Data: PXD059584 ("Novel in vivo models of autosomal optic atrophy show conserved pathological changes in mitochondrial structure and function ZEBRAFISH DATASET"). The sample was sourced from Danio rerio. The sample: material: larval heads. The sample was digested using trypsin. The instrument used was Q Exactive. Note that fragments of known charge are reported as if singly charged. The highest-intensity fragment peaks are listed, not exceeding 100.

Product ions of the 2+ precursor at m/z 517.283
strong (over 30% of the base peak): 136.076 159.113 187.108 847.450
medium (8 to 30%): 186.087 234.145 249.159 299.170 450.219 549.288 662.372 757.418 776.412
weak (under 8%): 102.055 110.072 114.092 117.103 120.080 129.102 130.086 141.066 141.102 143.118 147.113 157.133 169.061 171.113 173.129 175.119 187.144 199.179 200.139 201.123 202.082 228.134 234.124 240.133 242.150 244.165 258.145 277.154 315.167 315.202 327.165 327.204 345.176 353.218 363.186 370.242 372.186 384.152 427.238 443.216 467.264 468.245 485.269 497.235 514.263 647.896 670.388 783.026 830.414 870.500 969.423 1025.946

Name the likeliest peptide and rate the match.
SVANLVSESK [90%]

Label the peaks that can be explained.
y(1)	147.113
y(2)	234.145
y(3)	363.186
y(4)	450.219
y(5)	549.288
y(6)	662.372
y(7)	776.412
y(8)	847.450
b(2)	187.108
b(3)	258.145
b(4)	372.186
b(5)	485.269
y(1)-H2O	129.102
y(1)-NH3	130.086
y(3)-H2O	345.176
b(3)-H2O	240.133
b(5)-H2O	467.264
b(5)-NH3	468.245
a(2)	159.113
int(VA-CO)	143.118
int(VA)	171.113
int(AN)	186.087
int(NL-CO)	200.139
int(NL)	228.134
int(ANL)	299.170
int(NLV)	327.204
Imm-E	102.055

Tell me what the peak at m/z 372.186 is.
The peak at m/z 372.186 is b(4): the first 4 residues (SVAN), charge 1+.

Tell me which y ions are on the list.
y1, y2, y3, y4, y5, y6, y7 and y8.

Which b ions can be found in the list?
b2, b3, b4 and b5.